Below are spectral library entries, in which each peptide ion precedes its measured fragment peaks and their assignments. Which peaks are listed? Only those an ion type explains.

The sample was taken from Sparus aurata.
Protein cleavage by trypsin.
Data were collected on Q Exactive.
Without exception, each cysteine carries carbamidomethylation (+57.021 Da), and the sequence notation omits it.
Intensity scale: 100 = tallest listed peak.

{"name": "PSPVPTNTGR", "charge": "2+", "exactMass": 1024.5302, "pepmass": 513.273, "data": [[72.081,45,"imm V"],[74.060,8,"imm T"],[87.055,7,"imm N"],[112.086,5,"imm R-NH3"],[157.096,36,"a2"],[167.080,13,"b2-H2O"],[175.118,16,"y1"],[185.091,32,"b2"],[264.133,12,"b3-H2O"],[282.143,5,"b3"],[284.158,6,"int. SPV"],[323.167,44,"y6(2+)"],[353.215,6,"a4"],[372.700,6,"y7(2+)"],[381.208,6,"b4"],[548.274,5,"y5"],[645.326,100,"y6"],[744.390,4,"y7"],[841.447,23,"y8"],[928.474,5,"y9"]]}
Estimated confidence: secure, 99%

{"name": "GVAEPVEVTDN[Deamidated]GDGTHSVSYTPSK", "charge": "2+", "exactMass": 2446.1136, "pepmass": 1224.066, "data": [[169.132,28,"int. PV-CO"],[197.127,51,"int. PV"],[201.085,41,"int. AE"],[228.133,56,"b3"],[326.169,82,"int. EPV"],[331.196,100,"y3"],[397.208,18,"int. VAEP"],[432.244,34,"y4"],[553.295,37,"b6"],[641.314,20,"int. PVEVTD"],[682.336,76,"b7"],[781.404,30,"b8"],[868.442,24,"y8"],[938.909,21,"y18-H2O(2+)"],[1037.465,29,"y20-NH3(2+)"],[1045.974,81,"y20(2+)"],[1163.568,33,"y11"],[1335.607,49,"y13"],[1450.633,27,"y14"],[1451.637,41,"y14 13C"],[1666.707,84,"b17"],[1765.767,30,"b18"],[1894.814,26,"y18"],[2090.937,27,"y20"]]}
Estimated confidence: secure, 99%